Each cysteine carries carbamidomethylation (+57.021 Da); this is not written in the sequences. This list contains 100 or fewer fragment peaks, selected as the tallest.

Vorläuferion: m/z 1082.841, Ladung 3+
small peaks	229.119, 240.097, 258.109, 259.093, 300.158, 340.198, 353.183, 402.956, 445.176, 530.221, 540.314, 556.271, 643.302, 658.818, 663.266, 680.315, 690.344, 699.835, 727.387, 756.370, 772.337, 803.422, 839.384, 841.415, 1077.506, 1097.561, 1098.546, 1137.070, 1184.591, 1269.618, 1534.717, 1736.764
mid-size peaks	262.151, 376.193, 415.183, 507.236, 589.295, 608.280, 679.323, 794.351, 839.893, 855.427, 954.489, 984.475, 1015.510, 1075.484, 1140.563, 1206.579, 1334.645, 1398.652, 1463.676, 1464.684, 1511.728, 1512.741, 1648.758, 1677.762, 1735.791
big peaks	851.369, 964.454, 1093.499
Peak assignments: int. LD at 229.12, int. EQ-H2O at 240.10, int. EQ at 258.11, int. EE at 259.09, y2 at 262.15, b3 at 300.16, int. PNK at 340.20, y3 at 376.19, b4 at 415.18, y4 at 507.24, int. PNKTV at 540.31, y5 at 608.28, y12-H2O++ at 658.82, y6 at 679.32, b12++ at 699.84, b13++ at 756.37, y7 at 794.35, y8 at 851.37, b8 at 855.43, b9 at 954.49, y9 at 964.45, y10-H2O at 1075.48, b20++ at 1077.51, y10 at 1093.50, b10 at 1140.56, y11 at 1206.58, b11 at 1269.62, y12 at 1334.65, b12 at 1398.65, y13 at 1463.68, y13 isotope at 1464.68, b13 at 1511.73, b13 isotope at 1512.74, y14 at 1534.72, y16 at 1648.76, y17 at 1735.79
Rank 1: DALDPNKTVWEEISGGAEQIELGDATMNSR
Match confidence: very strong
Alternatives: none
Modified residues: none
Chemical formula: C136H216N38O52S
Monoisotopic mass: 3245.5147 Da
Explained intensity: 77%
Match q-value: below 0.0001
Precursor neutral mass: 3245.501 Da
Order taken from the database: D1-L3, P5-T8, S29-R30
Probably mixed in: AIVNPTMFELYGYAPGSYSGNPDLTPETSR/3 at m/z 1083.18, with y5 at 589.30, y6 at 690.34, y7 at 803.42, y9 at 1015.51, y16 at 1677.76

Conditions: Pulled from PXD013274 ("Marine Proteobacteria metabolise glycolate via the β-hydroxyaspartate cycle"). Sampled organism(s): Paracoccus denitrificans PD1222. Sample details: strain: PD1222; material: cells; time: mid-exponential phase; extract: SDS lysate, tryptic peptides (SP3). The sample was digested using trypsin. Mass spectrometer used: Q Exactive.